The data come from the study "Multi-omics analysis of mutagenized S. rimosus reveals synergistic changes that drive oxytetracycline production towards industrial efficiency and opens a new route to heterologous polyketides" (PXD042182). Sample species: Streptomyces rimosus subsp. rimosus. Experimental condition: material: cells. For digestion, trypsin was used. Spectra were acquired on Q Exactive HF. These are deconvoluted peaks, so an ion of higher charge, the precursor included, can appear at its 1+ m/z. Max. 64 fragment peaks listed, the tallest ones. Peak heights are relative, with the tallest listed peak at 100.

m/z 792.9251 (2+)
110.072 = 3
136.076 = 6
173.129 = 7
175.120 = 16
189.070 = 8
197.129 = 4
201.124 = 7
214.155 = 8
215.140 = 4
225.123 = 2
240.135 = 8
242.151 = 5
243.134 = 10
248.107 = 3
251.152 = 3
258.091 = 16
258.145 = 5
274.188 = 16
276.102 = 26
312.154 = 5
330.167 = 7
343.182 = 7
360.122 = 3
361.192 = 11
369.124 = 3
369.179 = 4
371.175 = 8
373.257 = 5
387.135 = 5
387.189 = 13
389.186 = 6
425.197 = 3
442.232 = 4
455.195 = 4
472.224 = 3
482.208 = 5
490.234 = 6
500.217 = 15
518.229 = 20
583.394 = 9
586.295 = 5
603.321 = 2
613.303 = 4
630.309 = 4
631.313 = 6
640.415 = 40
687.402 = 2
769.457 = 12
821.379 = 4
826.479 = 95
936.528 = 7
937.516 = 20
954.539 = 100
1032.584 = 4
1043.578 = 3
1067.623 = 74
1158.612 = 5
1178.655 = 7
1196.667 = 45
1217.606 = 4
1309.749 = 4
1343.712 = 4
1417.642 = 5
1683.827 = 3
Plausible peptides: {"MGSLEIQGEGPLVVR": "99%"}
Elemental formula: C68H117N19O22S
Bond coverage: 12 of 14
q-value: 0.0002
Protein's organism: Streptomyces rimosus
Peaks accounted for:
int. SL-CO: 173.13
y1: 175.12
b2: 189.07
int. SL: 201.12
int. IQ-CO: 214.16
int. LE-CO: 215.14
int. LE-H2O: 225.12
int. GSL-H2O: 240.14
int. IQ: 242.15
int. LE: 243.13
a3: 248.11
b3-H2O: 258.09
int. GSL: 258.15
y2: 274.19
b3: 276.10
int. SLE-H2O: 312.15
int. SLE: 330.17
a4: 361.19
b4-H2O: 371.18
y3: 373.26
int. GSLE: 387.19
b4: 389.19
a5: 490.23
b5-H2O: 500.22
b5: 518.23
y5: 583.39
a6: 603.32
b6-H2O: 613.30
b6: 631.31
y6: 640.42
y7: 769.46
y8: 826.48
y9-H2O: 936.53
y9-NH3: 937.52
y9: 954.54
y10: 1067.62
y11-H2O: 1178.66
y11: 1196.67
y12: 1309.75